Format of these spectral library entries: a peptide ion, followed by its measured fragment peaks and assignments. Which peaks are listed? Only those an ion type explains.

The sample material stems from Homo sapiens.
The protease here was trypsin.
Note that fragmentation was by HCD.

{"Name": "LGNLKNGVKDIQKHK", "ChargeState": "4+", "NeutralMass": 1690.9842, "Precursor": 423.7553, "peaks": [
  {"MZ": 896.534, "ab": 9, "ann": "y7"},
  {"MZ": 768.437, "ab": 19, "ann": "y6"},
  {"MZ": 750.432, "ab": 6, "ann": "y6-H2O"},
  {"MZ": 704.927, "ab": 16, "ann": "b13++"},
  {"MZ": 704.428, "ab": 16, "ann": "y12++"},
  {"MZ": 695.923, "ab": 7, "ann": "b13-H2O++"},
  {"MZ": 653.415, "ab": 7, "ann": "y5"},
  {"MZ": 648.384, "ab": 27, "ann": "y11++ iso1"},
  {"MZ": 647.887, "ab": 22, "ann": "y11++"},
  {"MZ": 639.378, "ab": 11, "ann": "y11-NH3++"},
  {"MZ": 638.880, "ab": 8, "ann": "y11-H2O++"},
  {"MZ": 584.337, "ab": 24, "ann": "y10++ iso1"},
  {"MZ": 583.839, "ab": 24, "ann": "y10++"},
  {"MZ": 574.835, "ab": 13, "ann": "y10-H2O++"},
  {"MZ": 540.326, "ab": 9, "ann": "y4"},
  {"MZ": 527.311, "ab": 100, "ann": "y14+++ iso1"},
  {"MZ": 526.976, "ab": 94, "ann": "y14+++"},
  {"MZ": 526.817, "ab": 9, "ann": "y9++"},
  {"MZ": 520.805, "ab": 8, "ann": "b10++ iso1"},
  {"MZ": 520.300, "ab": 7, "ann": "b10++"},
  {"MZ": 508.305, "ab": 13, "ann": "y13+++ iso1"},
  {"MZ": 507.970, "ab": 9, "ann": "y13+++"},
  {"MZ": 469.955, "ab": 6, "ann": "y12+++"},
  {"MZ": 448.770, "ab": 10, "ann": "y7++"},
  {"MZ": 419.502, "ab": 5, "ann": "precursor-NH3++++"},
  {"MZ": 412.270, "ab": 7, "ann": "y3"},
  {"MZ": 327.211, "ab": 9, "ann": "y5++"},
  {"MZ": 285.154, "ab": 15, "ann": "b3"},
  {"MZ": 284.173, "ab": 25, "ann": "y2"},
  {"MZ": 266.162, "ab": 21, "ann": "y2-H2O"},
  {"MZ": 171.114, "ab": 12, "ann": "b2"},
  {"MZ": 147.113, "ab": 19, "ann": "y1"},
  {"MZ": 143.118, "ab": 8, "ann": "a2"},
  {"MZ": 130.087, "ab": 15, "ann": "y1-NH3"},
  {"MZ": 129.103, "ab": 85, "ann": "y1-H2O"},
  {"MZ": 110.072, "ab": 15, "ann": "immonium H"}
]}
Match probability: 99%

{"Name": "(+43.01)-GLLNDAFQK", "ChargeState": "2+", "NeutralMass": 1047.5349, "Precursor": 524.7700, "peaks": [
  {"MZ": 835.431, "ab": 62, "ann": "y7"},
  {"MZ": 818.403, "ab": 11, "ann": "y7-NH3"},
  {"MZ": 722.347, "ab": 94, "ann": "y6"},
  {"MZ": 705.321, "ab": 20, "ann": "y6-NH3"},
  {"MZ": 608.304, "ab": 32, "ann": "y5"},
  {"MZ": 493.276, "ab": 25, "ann": "y4"},
  {"MZ": 448.183, "ab": 8, "ann": "int. NDAF"},
  {"MZ": 422.240, "ab": 25, "ann": "y3"},
  {"MZ": 343.163, "ab": 8, "ann": "int. LND"},
  {"MZ": 334.141, "ab": 9, "ann": "int. DAF"},
  {"MZ": 327.204, "ab": 12, "ann": "b3"},
  {"MZ": 301.115, "ab": 25, "ann": "int. NDA"},
  {"MZ": 276.135, "ab": 8, "ann": "int. FQ"},
  {"MZ": 275.171, "ab": 26, "ann": "y2"},
  {"MZ": 258.145, "ab": 36, "ann": "y2-NH3"},
  {"MZ": 257.161, "ab": 13, "ann": "y2-H2O"},
  {"MZ": 230.077, "ab": 10, "ann": "int. ND"},
  {"MZ": 228.135, "ab": 11, "ann": "int. LN"},
  {"MZ": 214.119, "ab": 100, "ann": "b2"},
  {"MZ": 186.124, "ab": 33, "ann": "a2"},
  {"MZ": 147.113, "ab": 27, "ann": "y1"},
  {"MZ": 130.086, "ab": 18, "ann": "y1-NH3"},
  {"MZ": 129.102, "ab": 30, "ann": "y1-H2O"},
  {"MZ": 120.081, "ab": 48, "ann": "immonium F"}
]}
Match probability: 90%

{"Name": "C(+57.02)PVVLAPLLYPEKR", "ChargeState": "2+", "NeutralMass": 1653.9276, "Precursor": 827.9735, "peaks": [
  {"MZ": 1397.859, "ab": 6, "ann": "y12"},
  {"MZ": 1298.788, "ab": 23, "ann": "y11"},
  {"MZ": 1199.719, "ab": 51, "ann": "y10"},
  {"MZ": 1086.634, "ab": 48, "ann": "y9"},
  {"MZ": 1015.597, "ab": 100, "ann": "y8"},
  {"MZ": 818.971, "ab": 9, "ann": "precursor-H2O++"},
  {"MZ": 805.462, "ab": 4, "ann": "y6"},
  {"MZ": 692.374, "ab": 8, "ann": "y5"},
  {"MZ": 640.351, "ab": 17, "ann": "b6"},
  {"MZ": 612.352, "ab": 6, "ann": "a6"},
  {"MZ": 569.314, "ab": 20, "ann": "b5"},
  {"MZ": 541.321, "ab": 5, "ann": "a5"},
  {"MZ": 529.312, "ab": 10, "ann": "y4"},
  {"MZ": 508.303, "ab": 5, "ann": "y8++"},
  {"MZ": 480.319, "ab": 7, "ann": "int. PVVLA"},
  {"MZ": 456.229, "ab": 44, "ann": "b4"},
  {"MZ": 428.235, "ab": 15, "ann": "a4"},
  {"MZ": 409.282, "ab": 7, "ann": "int. PVVL"},
  {"MZ": 357.160, "ab": 90, "ann": "b3"},
  {"MZ": 324.230, "ab": 6, "ann": "int. PLL"},
  {"MZ": 303.215, "ab": 9, "ann": "y2"},
  {"MZ": 296.198, "ab": 13, "ann": "int. PVV"},
  {"MZ": 258.092, "ab": 13, "ann": "b2"},
  {"MZ": 230.097, "ab": 5, "ann": "a2"},
  {"MZ": 211.145, "ab": 27, "ann": "int. PL"},
  {"MZ": 197.129, "ab": 10, "ann": "int. PV"},
  {"MZ": 185.129, "ab": 21, "ann": "int. LA"},
  {"MZ": 183.150, "ab": 15, "ann": "int. PL-CO"},
  {"MZ": 175.120, "ab": 23, "ann": "y1"},
  {"MZ": 169.134, "ab": 8, "ann": "int. PV-CO"},
  {"MZ": 157.134, "ab": 26, "ann": "int. LA-CO"},
  {"MZ": 136.076, "ab": 12, "ann": "immonium Y"},
  {"MZ": 133.044, "ab": 7, "ann": "a1"}
]}
Match probability: 99%

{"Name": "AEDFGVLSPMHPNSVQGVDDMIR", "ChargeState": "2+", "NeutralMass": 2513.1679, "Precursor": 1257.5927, "peaks": [
  {"MZ": 1980.926, "ab": 3, "ann": "b19"},
  {"MZ": 1895.918, "ab": 8, "ann": "y17"},
  {"MZ": 1782.833, "ab": 14, "ann": "y16"},
  {"MZ": 1695.800, "ab": 39, "ann": "y15"},
  {"MZ": 1598.746, "ab": 3, "ann": "y14"},
  {"MZ": 1467.704, "ab": 19, "ann": "y13"},
  {"MZ": 1330.646, "ab": 100, "ann": "y12"},
  {"MZ": 1313.626, "ab": 6, "ann": "y12-NH3"},
  {"MZ": 1249.084, "ab": 17, "ann": "precursor-NH3++"},
  {"MZ": 1248.585, "ab": 7, "ann": "precursor-H2O++"},
  {"MZ": 1233.591, "ab": 3, "ann": "y11"},
  {"MZ": 1184.547, "ab": 31, "ann": "b11"},
  {"MZ": 1156.548, "ab": 16, "ann": "a11"},
  {"MZ": 1119.544, "ab": 7, "ann": "y10"},
  {"MZ": 1100.540, "ab": 23, "ann": "y20++ iso1"},
  {"MZ": 1100.040, "ab": 14, "ann": "y20++"},
  {"MZ": 1091.526, "ab": 3, "ann": "y20-NH3++"},
  {"MZ": 1047.485, "ab": 2, "ann": "b10"},
  {"MZ": 1026.503, "ab": 8, "ann": "y19++"},
  {"MZ": 997.995, "ab": 3, "ann": "y18++"},
  {"MZ": 948.459, "ab": 12, "ann": "y17++"},
  {"MZ": 933.451, "ab": 9, "ann": "y8"},
  {"MZ": 891.918, "ab": 23, "ann": "y16++"},
  {"MZ": 848.404, "ab": 25, "ann": "y15++"},
  {"MZ": 839.883, "ab": 2, "ann": "y15-NH3++"},
  {"MZ": 819.390, "ab": 11, "ann": "b8"},
  {"MZ": 805.390, "ab": 13, "ann": "y7"},
  {"MZ": 801.377, "ab": 3, "ann": "b8-H2O"},
  {"MZ": 734.355, "ab": 8, "ann": "y13++"},
  {"MZ": 732.358, "ab": 11, "ann": "b7"},
  {"MZ": 725.849, "ab": 3, "ann": "y13-NH3++"},
  {"MZ": 725.353, "ab": 3, "ann": "y13-H2O++"},
  {"MZ": 649.299, "ab": 8, "ann": "y5"},
  {"MZ": 619.273, "ab": 22, "ann": "b6"},
  {"MZ": 591.281, "ab": 9, "ann": "a6"},
  {"MZ": 534.272, "ab": 32, "ann": "y4"},
  {"MZ": 520.206, "ab": 13, "ann": "b5"},
  {"MZ": 502.194, "ab": 3, "ann": "b5-H2O"},
  {"MZ": 453.194, "ab": 4, "ann": "int. SPMH"},
  {"MZ": 419.244, "ab": 32, "ann": "y3"},
  {"MZ": 366.161, "ab": 3, "ann": "int. PMH"},
  {"MZ": 320.124, "ab": 3, "ann": "int. DFG"},
  {"MZ": 316.115, "ab": 11, "ann": "b3"},
  {"MZ": 304.167, "ab": 3, "ann": "int. FGV"},
  {"MZ": 175.120, "ab": 17, "ann": "y1"},
  {"MZ": 110.072, "ab": 7, "ann": "immonium H"}
]}
Match probability: 99%